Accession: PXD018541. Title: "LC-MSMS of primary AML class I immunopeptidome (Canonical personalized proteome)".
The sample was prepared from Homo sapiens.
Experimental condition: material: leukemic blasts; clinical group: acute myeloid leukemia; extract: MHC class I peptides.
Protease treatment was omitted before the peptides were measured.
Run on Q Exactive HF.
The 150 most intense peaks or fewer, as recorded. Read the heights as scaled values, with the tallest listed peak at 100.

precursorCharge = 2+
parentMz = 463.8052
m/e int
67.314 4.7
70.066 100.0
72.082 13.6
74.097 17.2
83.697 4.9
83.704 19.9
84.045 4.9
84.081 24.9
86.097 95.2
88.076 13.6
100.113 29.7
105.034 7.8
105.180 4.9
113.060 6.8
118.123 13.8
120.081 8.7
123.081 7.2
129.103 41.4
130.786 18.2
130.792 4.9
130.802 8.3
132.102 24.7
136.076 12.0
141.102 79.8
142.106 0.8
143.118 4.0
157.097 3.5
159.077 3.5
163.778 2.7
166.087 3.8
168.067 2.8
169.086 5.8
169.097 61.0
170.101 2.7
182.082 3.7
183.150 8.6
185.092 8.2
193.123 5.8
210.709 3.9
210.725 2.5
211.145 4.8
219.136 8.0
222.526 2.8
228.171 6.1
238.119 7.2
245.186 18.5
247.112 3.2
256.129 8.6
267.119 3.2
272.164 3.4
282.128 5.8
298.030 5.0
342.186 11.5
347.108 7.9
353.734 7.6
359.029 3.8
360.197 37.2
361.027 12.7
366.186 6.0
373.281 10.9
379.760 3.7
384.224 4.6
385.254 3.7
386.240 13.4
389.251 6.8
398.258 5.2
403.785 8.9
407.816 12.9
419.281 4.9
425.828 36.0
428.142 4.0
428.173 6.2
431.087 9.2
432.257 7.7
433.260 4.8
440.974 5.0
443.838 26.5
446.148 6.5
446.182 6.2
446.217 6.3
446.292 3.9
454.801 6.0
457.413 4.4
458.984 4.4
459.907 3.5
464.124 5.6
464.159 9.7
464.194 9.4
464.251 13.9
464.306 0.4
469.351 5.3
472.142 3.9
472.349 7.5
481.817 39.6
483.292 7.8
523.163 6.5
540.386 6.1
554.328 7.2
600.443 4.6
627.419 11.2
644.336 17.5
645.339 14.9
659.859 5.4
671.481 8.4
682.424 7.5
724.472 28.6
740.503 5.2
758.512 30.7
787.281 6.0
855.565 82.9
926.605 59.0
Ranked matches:
1. APSAKVKLL (prob. 99%)
PTMs: none
Elemental formula: C43H79N11O11
Calculated monoisotopic mass: 925.5961 Da
Precursor mass error: -0.2 ppm
Cleavages seen: 8 of 8
Source protein: M-phase phosphoprotein 8 (MPHOSPH8, Q99549)
Organism: Homo sapiens
Fragment annotation: 70.066 [immonium P], 72.082 [immonium V], 84.081 [immonium K-NH3], 86.097 [immonium L/I], 132.102 [y1], 141.102 [a2], 142.106 [a2 13C], 157.097 [PS-CO internal], 159.077 [SA internal], 169.097 [b2], 170.101 [b2 13C], 185.092 [PS internal], 228.171 [KV internal], 238.119 [b3-H2O], 245.186 [y2], 256.129 [b3], 373.281 [y3], 379.760 [y7^2+], 384.224 [PSAK internal], 386.240 [SAKV internal], 389.251 [b8-H2O^2+], 398.258 [b8^2+], 419.281 [y8-H2O^2+], 454.801 [precursor-H2O^2+], 469.351 [KVKL internal], 472.349 [y4], 483.292 [PSAKV internal], 554.328 [b6], 600.443 [y5], 671.481 [y6], 682.424 [b7], 740.503 [y7-H2O], 758.512 [y7], 855.565 [y8], 926.605 [precursor]